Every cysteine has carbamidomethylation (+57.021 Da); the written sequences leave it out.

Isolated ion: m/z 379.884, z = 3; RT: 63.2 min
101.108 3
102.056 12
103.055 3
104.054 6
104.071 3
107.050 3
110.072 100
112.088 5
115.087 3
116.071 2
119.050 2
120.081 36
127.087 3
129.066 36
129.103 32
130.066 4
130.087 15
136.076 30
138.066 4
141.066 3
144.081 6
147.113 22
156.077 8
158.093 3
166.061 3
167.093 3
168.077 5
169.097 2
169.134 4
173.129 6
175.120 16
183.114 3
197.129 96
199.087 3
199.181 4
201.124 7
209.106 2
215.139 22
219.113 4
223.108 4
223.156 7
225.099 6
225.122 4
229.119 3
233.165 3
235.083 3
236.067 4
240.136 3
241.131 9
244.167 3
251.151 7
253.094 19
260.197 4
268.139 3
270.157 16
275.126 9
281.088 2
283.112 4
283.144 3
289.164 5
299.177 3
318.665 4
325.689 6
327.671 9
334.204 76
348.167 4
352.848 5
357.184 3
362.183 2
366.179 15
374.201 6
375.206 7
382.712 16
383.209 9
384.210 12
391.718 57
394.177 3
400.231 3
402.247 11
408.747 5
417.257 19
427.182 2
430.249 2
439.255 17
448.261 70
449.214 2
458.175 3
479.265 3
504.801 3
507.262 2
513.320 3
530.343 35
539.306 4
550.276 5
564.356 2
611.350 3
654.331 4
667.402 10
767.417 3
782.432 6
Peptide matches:
1) EILDHLNRK | 0.99
Modifications: none | Calculated monoisotopic mass: 1136.6302 Da | Matched intensity: 56% | Species: Homo sapiens
Ion assignments:
101.108  immonium K
102.056  a1
110.072  immonium H
112.088  immonium R-NH3
129.103  y1-H2O
130.087  y1-NH3
147.113  y1
201.124  internal LD-CO
215.139  a2
223.156  internal HL-CO
225.099  internal DH-CO
225.122  b2-H2O
229.119  internal LD
251.151  internal HL
253.094  internal DH
299.177  y7+++
325.689  y5-NH3++
334.204  y5++
366.179  internal LDH
382.712  y6-H2O++
383.209  y6-NH3++
391.718  y6++
400.231  y3-NH3
417.257  y3
439.255  y7-H2O++
448.261  y7++
479.265  internal ILDH
504.801  y8++
513.320  y4-NH3
530.343  y4
667.402  y5
782.432  y6

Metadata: Sample source (organism): Homo sapiens. Sample conditions: material: cells; extract: HLA class I bound peptides (immunoprecipitation); fraction: SCX fraction 3. How were the ions fragmented? By HCD.